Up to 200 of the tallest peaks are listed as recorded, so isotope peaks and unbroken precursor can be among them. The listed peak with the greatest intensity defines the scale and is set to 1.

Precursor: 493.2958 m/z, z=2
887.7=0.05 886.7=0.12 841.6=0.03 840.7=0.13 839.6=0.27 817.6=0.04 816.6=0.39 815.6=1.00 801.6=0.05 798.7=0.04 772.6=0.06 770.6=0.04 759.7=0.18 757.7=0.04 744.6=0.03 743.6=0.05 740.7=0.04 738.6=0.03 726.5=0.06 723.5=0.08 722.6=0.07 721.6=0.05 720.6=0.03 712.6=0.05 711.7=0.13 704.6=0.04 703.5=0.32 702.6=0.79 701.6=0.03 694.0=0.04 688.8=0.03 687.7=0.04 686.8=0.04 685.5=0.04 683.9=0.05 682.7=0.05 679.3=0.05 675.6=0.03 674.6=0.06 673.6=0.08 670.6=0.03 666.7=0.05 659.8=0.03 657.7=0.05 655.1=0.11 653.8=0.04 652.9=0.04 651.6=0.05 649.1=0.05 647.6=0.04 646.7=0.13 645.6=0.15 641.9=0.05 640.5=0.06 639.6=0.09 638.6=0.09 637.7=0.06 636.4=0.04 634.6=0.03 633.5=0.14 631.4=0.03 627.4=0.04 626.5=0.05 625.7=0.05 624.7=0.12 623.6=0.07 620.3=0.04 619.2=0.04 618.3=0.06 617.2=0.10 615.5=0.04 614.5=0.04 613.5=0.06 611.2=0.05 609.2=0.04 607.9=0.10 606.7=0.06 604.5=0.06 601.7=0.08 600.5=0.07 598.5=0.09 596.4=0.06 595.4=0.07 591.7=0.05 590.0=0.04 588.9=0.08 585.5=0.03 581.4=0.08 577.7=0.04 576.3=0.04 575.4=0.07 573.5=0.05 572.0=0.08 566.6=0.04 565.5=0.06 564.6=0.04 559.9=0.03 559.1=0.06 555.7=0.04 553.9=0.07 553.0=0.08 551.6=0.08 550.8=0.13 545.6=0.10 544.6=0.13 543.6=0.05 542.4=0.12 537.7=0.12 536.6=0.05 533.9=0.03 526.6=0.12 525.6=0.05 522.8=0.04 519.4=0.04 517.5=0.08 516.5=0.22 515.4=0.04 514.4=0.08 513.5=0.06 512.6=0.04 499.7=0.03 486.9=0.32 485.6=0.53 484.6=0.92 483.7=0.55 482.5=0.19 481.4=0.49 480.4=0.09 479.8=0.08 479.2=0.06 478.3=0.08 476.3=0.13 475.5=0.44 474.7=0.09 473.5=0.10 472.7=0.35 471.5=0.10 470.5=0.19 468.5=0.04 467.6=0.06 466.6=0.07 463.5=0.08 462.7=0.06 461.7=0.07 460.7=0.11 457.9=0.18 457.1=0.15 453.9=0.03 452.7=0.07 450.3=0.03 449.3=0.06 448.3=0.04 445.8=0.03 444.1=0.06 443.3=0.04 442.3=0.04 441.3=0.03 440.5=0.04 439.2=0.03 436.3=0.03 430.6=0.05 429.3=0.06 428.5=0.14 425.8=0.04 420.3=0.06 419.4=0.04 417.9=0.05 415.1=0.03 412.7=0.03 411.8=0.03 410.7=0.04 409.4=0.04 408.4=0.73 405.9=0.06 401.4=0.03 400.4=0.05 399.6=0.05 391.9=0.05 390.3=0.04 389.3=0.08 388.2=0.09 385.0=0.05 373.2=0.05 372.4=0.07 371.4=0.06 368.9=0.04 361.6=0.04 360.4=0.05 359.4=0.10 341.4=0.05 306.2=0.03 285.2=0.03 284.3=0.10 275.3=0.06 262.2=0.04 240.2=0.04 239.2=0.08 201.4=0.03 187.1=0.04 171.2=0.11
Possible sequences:
1. VALWQLQK - 99%
Mods: none | Mass error: +1.4 ppm | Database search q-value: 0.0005 | Precursor neutral mass: 984.577 Da
Fragment matches: b2 171.2; y2 275.3; b3 284.3; y6++ 408.4; b4 470.5; precursor-H2O++ 484.6; y4 516.5; y4 isotope 517.5; b5 598.5; y5 702.6; y5 isotope 703.5; b6 711.7; b6 isotope 712.6; y6 815.6; y6 isotope 816.6; b7 839.6; b7 isotope 840.7; y7 886.7; y7 isotope 887.7

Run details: The sample material stems from Selaginella moellendorffii. Digested with trypsin. Source instrument: Orbitrap Fusion Lumos. Fragment tolerance: 0.5 m/z.